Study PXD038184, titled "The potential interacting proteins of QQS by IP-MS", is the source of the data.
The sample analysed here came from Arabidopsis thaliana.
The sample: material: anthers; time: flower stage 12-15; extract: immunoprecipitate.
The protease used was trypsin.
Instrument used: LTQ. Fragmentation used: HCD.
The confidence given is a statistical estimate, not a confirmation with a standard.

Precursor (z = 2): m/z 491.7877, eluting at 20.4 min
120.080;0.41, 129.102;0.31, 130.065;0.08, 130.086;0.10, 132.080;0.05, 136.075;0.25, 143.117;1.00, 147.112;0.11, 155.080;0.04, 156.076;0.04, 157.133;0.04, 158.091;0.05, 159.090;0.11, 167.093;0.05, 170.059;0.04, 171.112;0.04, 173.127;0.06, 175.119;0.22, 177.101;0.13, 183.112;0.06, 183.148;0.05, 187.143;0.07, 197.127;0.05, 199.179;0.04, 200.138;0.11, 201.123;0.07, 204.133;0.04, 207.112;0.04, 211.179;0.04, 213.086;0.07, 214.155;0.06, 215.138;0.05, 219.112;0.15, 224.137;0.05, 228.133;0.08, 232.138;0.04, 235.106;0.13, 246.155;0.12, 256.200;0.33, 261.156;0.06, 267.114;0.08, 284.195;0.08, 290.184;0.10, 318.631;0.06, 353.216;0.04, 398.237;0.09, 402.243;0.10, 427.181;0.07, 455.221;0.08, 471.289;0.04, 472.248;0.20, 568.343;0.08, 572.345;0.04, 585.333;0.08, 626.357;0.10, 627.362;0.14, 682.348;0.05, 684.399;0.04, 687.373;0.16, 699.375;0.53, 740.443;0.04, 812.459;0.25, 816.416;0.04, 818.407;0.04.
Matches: {"(+57.02)-ILNIPEAR": "85%"}
PTMs: carbamidomethylation on the N-terminus | Formula: C43H75N13O13 | Calculated monoisotopic mass: 981.5607 Da | Mass error: +0.1 ppm | Share of listed intensity explained: 45% | Cleavages seen: 6 of 7 | Neutral mass: 981.561 Da | Stretches of unproven order: P5-E6
Ion assignments:
175.119 y1
246.155 y2
472.248 y4
585.333 y5
699.375 y6
812.459 y7
171.112 b1
284.195 b2
398.237 b3
158.091 y1-NH3
455.221 y4-NH3
682.348 y6-NH3
143.117 a1
256.200 a2
200.138 LN-CO internal
228.133 LN internal